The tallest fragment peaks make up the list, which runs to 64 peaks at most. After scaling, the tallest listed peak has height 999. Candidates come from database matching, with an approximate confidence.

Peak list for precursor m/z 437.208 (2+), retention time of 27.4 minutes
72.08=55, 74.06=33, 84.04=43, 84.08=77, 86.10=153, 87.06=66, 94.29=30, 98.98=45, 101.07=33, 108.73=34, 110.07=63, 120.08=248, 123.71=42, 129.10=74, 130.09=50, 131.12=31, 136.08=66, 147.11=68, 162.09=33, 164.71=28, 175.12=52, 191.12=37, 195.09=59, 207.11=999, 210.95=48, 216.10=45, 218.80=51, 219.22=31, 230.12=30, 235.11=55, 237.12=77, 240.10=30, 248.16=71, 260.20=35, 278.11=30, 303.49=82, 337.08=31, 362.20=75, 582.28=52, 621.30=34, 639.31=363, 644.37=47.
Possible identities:
1. SFGGYNTK: 99%
Chemical formula: C39H56N10O13
Theoretical neutral mass: 872.4028 Da
Explained intensity: 67%
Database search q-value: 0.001
Neutral mass: 872.401 Da
Fragment annotation: 74.06 T immonium | 84.08 K-NH3 immonium | 87.06 N immonium | 120.08 F immonium | 129.10 y(1)-H2O+ | 130.09 y(1)-NH3+ | 136.08 Y immonium | 147.11 y(1)+ | 207.11 a(2)+ | 216.10 int NT | 235.11 b(2)+ | 248.16 y(2)+ | 278.11 int YN | 362.20 y(3)+ | 582.28 y(5)+ | 621.30 y(6)-H2O+ | 639.31 y(6)+

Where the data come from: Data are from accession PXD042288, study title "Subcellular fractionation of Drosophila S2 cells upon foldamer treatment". Sample origin: Drosophila melanogaster. Experimental condition: material: cultured cells; medium: Schneider's Drosophila medium; time: 48 h. The digesting enzyme was trypsin. The instrument was Q Exactive HF, and the fragmentation method was HCD.